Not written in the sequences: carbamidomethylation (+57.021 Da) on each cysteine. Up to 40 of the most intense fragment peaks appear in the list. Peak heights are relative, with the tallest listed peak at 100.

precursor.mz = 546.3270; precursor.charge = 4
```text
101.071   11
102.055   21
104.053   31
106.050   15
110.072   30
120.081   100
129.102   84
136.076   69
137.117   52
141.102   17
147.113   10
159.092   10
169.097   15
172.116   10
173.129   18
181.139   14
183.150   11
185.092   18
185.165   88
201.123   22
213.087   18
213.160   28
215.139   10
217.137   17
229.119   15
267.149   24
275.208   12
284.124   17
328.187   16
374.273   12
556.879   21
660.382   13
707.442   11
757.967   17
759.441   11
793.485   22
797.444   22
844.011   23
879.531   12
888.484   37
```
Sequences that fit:
1. VIDPATATSVDLRDIKIVKK: almost certain
Mods: none; Elemental formula: C97H172N26O30; Monoisotopic mass: 2181.2733 Da; From protein: T-complex protein 1 subunit delta (CCT4, P50991); Residues: 194-213; Species: Homo sapiens
Labelled peaks:
mz,ion
129.102,y1-18
147.113,y1
185.165,a2
213.160,b2
275.208,y2
284.124,int. DPA
328.187,b3
374.273,y3
556.879,y9^2+
707.442,y12^2+
757.967,y13^2+
793.485,y14^2+
844.011,y15^2+
879.531,y16^2+

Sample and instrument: The sample material stems from Homo sapiens. The sample: material: cell lysate; method: SILAC, Q Exactive; silac pair: MCF-10A vs MCF-7. Protease used: trypsin. Fragmentation was carried out by HCD.